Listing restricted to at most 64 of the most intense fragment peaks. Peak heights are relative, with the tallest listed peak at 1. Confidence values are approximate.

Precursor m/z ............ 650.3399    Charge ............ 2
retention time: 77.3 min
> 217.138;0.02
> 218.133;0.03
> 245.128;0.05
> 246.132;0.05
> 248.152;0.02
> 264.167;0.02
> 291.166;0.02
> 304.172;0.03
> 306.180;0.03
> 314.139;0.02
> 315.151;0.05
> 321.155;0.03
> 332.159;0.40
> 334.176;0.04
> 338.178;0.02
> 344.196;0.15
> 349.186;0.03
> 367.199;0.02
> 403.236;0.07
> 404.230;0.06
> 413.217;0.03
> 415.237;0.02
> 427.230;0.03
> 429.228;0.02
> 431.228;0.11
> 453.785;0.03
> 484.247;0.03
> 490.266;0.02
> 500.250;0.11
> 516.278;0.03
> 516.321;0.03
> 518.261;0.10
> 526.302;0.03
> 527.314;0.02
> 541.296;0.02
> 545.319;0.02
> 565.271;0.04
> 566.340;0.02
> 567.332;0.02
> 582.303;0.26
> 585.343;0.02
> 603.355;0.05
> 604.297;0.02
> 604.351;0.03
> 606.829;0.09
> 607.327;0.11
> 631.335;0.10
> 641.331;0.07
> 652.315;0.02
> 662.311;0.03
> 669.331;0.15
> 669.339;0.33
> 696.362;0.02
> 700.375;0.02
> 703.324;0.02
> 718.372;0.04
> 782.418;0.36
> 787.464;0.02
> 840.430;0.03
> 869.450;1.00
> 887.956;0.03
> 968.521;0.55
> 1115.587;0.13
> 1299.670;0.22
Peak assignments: 338.178 y2; 582.303 y4; 669.339 y5; 782.418 y6; 869.450 y7; 968.521 y8; 1115.587 y9; 606.829 y10 2+; 332.159 b3; 431.228 b4; 518.261 b5; 631.335 b6; 718.372 b7; 321.155 y2-NH3; 565.271 y4-NH3; 652.315 y5-NH3; 413.217 b4-H2O; 500.250 b5-H2O; 700.375 b7-H2O; 403.236 a4; 490.266 a5; 641.331 precursor-H2O 2+; 1299.670 precursor; 245.128 int. PF; 334.176 int. FVS; 344.196 int. PFV; 607.327 y10 2+ isotope
Rank 1: SPFVSLSPFYR, probability 99%
PTMs: none
Error: -0.5 ppm
Intensity explained: 79%
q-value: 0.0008
Organism: Flavobacterium johnsoniae
Observed mass: 1298.665 Da
Termini: one end was not made by the enzyme
Residues whose order the peaks leave open: P8-F9, Y10-R11

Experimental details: Sample from Flavobacterium johnsoniae. Sample conditions: medium: CYE medium. Digestion: trypsin. The mass spectrometer was timsTOF Pro.